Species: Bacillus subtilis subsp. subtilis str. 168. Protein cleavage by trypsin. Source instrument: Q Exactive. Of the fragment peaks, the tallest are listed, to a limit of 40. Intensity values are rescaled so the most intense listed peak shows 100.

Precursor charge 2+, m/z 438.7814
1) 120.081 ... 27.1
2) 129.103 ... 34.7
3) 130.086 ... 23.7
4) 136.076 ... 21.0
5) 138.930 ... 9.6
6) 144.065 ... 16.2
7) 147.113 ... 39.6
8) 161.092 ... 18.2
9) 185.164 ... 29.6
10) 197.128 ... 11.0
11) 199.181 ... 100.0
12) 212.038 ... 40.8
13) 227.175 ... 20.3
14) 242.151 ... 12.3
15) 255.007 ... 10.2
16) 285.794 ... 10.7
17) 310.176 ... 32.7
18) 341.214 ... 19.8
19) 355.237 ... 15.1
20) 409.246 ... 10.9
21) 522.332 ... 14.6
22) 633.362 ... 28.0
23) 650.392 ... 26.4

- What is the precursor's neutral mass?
  M = (m/z − 1.00728) × 2 = 875.548 Da.

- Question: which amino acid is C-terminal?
  Lysine, symbol K.

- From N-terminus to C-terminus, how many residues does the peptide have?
  It has 7 residues.

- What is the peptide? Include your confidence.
  LLQLVYK (0.99)

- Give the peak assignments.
  147.113: y1, 310.176: y2, 409.246: y3, 522.332: y4, 650.392: y5, 227.175: b2, 355.237: b3, 129.103: y1-H2O, 130.086: y1-NH3, 633.362: y5-NH3, 199.181: a2, 242.151: internal LQ, 136.076: immonium Y

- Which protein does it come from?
  Transcriptional regulatory protein CssR (cssR, O32192), residues 116 to 122.

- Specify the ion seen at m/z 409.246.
  m/z 409.246 represents y3, namely the last 3 residues (VYK), charge 1+.

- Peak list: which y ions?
  y1, y2, y3, y4 and y5.